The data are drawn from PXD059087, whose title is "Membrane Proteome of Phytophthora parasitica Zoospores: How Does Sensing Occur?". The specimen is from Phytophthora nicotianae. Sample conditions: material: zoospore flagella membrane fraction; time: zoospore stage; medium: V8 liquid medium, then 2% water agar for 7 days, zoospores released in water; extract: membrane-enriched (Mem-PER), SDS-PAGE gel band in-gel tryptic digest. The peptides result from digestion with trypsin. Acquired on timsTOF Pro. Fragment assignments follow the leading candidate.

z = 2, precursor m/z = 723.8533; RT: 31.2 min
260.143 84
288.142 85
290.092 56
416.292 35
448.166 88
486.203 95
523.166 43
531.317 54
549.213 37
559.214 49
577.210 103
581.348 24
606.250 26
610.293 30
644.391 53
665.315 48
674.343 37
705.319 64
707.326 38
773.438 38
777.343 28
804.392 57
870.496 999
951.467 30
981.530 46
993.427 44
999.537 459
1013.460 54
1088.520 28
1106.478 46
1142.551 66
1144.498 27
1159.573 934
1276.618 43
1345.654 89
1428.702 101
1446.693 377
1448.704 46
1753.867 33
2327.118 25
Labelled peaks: 416.292 y4; 531.317 y5; 644.391 y6; 773.438 y7; 870.496 y8; 999.537 y9; 1159.573 y10; 1345.654 y11; 448.166 b3; 577.210 b4; 1144.498 b9; 981.530 y9-H2O; 1142.551 y10-NH3; 260.143 a2; 549.213 a4; 1446.693 parent
Rank 1: TWC[Carbamidomethyl]EPEIDLGVK, confident, 99%
Mods: carbamidomethylation on C3
Bond coverage: 9 of 11